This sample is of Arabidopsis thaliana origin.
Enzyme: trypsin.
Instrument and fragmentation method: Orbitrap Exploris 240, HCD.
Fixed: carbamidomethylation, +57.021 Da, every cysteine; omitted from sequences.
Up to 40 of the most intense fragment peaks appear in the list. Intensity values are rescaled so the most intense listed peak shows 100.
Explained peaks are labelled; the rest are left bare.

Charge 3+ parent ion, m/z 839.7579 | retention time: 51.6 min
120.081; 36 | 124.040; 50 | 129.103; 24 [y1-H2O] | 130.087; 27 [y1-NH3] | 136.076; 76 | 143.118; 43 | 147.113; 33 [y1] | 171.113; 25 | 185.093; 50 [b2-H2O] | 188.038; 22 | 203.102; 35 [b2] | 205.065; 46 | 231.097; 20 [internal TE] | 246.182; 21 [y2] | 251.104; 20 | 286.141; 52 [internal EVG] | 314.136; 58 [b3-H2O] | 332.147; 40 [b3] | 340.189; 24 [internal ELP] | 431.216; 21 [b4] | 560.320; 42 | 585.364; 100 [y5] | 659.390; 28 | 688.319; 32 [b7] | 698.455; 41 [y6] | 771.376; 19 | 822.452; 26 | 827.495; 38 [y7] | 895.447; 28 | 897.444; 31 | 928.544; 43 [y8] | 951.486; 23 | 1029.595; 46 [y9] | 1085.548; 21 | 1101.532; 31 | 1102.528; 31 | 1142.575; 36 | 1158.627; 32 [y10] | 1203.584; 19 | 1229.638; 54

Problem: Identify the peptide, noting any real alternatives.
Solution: TTEVGEAPATTTEAETTELPEIVK
Estimated probability: 0.99

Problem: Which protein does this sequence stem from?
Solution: Protein CURVATURE THYLAKOID 1B, chloroplastic (CURT1B, Q8LCA1), residues 65 to 88 (shared; other genes: 1).